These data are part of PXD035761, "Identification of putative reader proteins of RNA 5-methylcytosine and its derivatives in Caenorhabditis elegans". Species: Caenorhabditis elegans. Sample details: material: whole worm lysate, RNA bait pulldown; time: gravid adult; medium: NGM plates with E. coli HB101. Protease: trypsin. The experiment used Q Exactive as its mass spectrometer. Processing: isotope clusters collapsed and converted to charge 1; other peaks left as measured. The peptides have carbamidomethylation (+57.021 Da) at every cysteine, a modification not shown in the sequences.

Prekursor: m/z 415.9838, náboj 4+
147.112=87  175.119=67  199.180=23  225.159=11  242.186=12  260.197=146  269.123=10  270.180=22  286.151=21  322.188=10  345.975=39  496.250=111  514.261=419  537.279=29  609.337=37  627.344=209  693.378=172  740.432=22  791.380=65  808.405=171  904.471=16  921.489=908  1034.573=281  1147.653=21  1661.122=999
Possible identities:
#1 ERIDLLLDRNTFR, probability 0.99
Chemical formula: C72H121N23O22; Error: +0.3 ppm; Matched intensity: 66%; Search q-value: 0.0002; Protein: Propionyl-CoA carboxylase beta chain, mitochondrial (pccb-1, Q20676); Taxon: Caenorhabditis elegans; Order not fixed by the main ion series: E1-R2, I3-D4, N10-T11
Fragment matches: {"y7": 921.489, "b4": 514.261, "y8": 1034.573, "b5": 627.344, "y5": 693.378, "y6": 808.405, "b4-H2O": 496.250, "y1": 175.119, "y6-NH3": 791.380, "b5-H2O": 609.337, "y4": 537.279, "b6": 740.432, "y9": 1147.653, "b2": 286.151, "y7-NH3": 904.471, "y2": 322.188, "b2-NH3": 269.123}